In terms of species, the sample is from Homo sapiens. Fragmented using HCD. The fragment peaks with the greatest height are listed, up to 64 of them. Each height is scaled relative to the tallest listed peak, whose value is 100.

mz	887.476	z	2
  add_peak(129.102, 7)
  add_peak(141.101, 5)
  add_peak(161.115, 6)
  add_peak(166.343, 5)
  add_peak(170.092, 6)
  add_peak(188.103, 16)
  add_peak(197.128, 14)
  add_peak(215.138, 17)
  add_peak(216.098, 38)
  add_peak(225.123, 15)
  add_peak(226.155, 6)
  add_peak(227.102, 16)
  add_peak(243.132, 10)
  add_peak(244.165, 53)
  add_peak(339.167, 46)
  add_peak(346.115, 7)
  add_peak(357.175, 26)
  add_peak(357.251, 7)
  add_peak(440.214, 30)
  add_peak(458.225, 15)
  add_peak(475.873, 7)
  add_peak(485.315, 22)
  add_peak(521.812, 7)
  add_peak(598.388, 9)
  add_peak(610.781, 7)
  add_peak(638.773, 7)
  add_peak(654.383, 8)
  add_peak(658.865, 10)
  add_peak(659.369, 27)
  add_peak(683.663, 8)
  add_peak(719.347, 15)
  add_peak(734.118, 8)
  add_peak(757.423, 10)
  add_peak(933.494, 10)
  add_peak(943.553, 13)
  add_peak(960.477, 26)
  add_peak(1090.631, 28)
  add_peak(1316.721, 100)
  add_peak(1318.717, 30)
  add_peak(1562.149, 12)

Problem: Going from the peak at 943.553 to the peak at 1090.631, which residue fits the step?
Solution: The peaks are 147.078 apart, matching phenylalanine (F) with residue mass 147.068.

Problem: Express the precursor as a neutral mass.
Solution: 1772.937 Da. Working: subtract the proton mass 1.00728 from the m/z, then multiply by 2.

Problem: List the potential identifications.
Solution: ELNTPEFTMLLGALPK
Estimated probability: 99%

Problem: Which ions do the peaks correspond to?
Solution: y1-H2O 129.102; internal-NT-CO 188.103; a2 215.138; internal-NT 216.098; b2-H2O 225.123; y2-H2O 226.155; internal-PE 227.102; b2 243.132; y2 244.165; b3-H2O 339.167; b3 357.175; y3 357.251; b4-H2O 440.214; b4 458.225; y5 485.315; y6 598.388; y12++ 658.865; y9 943.553; y10 1090.631; y12 1316.721

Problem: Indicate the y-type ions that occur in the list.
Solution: y2, y3, y5, y6, y9, y10 and y12.